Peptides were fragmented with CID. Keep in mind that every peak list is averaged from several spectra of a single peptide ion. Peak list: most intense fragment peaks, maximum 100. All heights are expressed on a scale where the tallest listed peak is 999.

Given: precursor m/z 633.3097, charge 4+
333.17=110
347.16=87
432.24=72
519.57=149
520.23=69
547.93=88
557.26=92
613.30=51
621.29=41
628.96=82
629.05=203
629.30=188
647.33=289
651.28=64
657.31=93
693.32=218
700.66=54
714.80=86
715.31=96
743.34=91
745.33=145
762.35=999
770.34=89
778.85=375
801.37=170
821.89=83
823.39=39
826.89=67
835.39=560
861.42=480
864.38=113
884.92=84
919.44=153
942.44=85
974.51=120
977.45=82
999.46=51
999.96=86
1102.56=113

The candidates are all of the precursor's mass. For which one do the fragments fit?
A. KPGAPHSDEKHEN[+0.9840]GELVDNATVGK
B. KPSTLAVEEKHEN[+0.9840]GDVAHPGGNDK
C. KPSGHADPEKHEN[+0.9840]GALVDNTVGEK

Answer: C (KPSGHADPEKHEN[+0.9840]GALVDNTVGEK).

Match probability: 0.99
Assigned peaks:
ion	m/z
y7	762.35
b16^2	835.39
y8	861.42
b15^2	778.85
y6	647.33
b7	693.32
p-NH3^4	629.05
p-NH3^4 13C	629.30
y23^3	801.37
b15^3	519.57
y7-NH3	745.33
y9	974.51
y11	1102.56
y3	333.17
b12^2	657.31
b16^3	557.26
b14^2	743.34
b15-NH3^2	770.34
b7^2	347.16
b19^2 13C	999.96
b18^2	942.44
b17^2	884.92
y4	432.24
b16-NH3^2	826.89
b19^2	999.46
y17^3	613.30
int PEKHE	621.29